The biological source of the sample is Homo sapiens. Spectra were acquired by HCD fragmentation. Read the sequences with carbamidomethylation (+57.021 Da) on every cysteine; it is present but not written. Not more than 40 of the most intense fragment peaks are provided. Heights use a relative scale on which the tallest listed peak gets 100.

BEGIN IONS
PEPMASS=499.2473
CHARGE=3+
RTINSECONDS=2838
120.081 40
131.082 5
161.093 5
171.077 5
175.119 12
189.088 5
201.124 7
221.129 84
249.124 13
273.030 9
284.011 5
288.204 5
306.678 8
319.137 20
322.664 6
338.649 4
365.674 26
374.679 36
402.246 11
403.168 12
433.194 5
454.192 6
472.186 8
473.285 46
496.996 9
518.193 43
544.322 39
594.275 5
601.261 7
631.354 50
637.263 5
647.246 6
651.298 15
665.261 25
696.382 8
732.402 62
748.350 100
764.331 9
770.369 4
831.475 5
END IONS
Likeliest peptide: PSAM[Oxidation]DFVTSAANLR (secure, 99%)
Modifications: oxidation on M4
Formula: C63H102N18O22S
Precursor error: +4.3 ppm
Bonds covered: 10 of 13
Protein match: SUMO-activating enzyme subunit 2 (UBA2, Q9UBT2)
Residues: 349-362
Organism: Homo sapiens
Observed mass: 1494.720 Da
Residues the ladder does not order: P1-M4
Peak labels:
* 120.081 = immonium F
* 161.093 = int. TS-CO
* 171.077 = int. TS-H2O
* 175.119 = y1
* 189.088 = int. TS
* 201.124 = int. VT
* 288.204 = y2
* 402.246 = y3
* 403.168 = b4
* 454.192 = b5-CH4SO
* 473.285 = y4
* 518.193 = b5
* 544.322 = y5
* 601.261 = b6-CH4SO
* 631.354 = y6
* 637.263 = a6
* 647.246 = b6-H2O
* 665.261 = b6
* 732.402 = y7
* 764.331 = b7
* 831.475 = y8